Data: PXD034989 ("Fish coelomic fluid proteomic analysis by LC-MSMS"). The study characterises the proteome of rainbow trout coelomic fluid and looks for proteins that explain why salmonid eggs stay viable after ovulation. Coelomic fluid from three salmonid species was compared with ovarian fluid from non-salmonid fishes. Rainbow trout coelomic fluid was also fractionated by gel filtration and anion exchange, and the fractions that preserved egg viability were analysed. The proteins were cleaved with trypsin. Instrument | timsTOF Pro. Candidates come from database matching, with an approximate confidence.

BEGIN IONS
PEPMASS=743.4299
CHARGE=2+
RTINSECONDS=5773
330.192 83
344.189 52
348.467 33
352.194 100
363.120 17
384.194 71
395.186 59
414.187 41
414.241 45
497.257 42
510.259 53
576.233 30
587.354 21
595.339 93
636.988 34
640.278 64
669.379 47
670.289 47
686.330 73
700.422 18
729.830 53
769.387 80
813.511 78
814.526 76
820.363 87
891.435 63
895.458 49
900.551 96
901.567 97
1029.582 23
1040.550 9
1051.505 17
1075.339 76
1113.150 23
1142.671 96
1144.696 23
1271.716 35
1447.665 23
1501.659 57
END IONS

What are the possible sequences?
TLELESLLLGLER, probability 99%

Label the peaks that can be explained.
900.551 = y8, 1142.671 = y10, 813.511 = y7, 1271.716 = y11, 1029.582 = y9, 587.354 = y5, 700.422 = y6